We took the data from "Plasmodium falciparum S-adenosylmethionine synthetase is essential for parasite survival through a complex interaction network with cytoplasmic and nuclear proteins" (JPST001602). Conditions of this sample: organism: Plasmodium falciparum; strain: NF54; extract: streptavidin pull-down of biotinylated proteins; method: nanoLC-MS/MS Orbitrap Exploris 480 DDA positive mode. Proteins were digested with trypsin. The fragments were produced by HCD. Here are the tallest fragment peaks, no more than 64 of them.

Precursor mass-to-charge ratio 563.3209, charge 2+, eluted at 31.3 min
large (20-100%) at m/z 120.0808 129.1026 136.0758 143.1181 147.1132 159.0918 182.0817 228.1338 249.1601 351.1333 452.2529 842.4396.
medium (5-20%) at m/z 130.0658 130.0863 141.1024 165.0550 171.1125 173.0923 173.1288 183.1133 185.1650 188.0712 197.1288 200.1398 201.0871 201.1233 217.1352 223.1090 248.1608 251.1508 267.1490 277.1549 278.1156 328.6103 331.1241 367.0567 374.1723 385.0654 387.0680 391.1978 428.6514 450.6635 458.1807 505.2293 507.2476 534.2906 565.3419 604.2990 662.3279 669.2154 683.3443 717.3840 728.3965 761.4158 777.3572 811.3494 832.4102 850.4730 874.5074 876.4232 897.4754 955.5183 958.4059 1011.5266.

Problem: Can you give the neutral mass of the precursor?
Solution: 1124.627 Da, found by subtracting 1.00728 from the m/z and multiplying the difference by 2.

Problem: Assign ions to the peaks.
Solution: 147.1132 (y1 +K) | 248.1608 (y2 +T) | 452.2529 (y4 +GF) | 565.3419 (y5 +I) | 728.3965 (y6 +Y) | 842.4396 (y7 +N) | 955.5183 (y8 +I) | 171.1125 (b2 +AV) | 129.1026 (y1-H2O) | 130.0863 (y1-NH3) | 143.1181 (a2) | 391.1978 (internal-INY) | 120.0808 (imm. F) | 136.0758 (imm. Y)

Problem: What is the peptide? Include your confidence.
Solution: AVINYIGFTK
Probability: 0.99

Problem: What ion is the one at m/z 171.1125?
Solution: m/z 171.1125 = b2; the first 2 residues (AV), charge 1+.

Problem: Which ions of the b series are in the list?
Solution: b2.

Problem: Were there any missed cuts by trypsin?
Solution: None were missed.

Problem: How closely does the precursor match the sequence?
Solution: The error is +3.8 ppm, given a calculated m/z of 563.3188.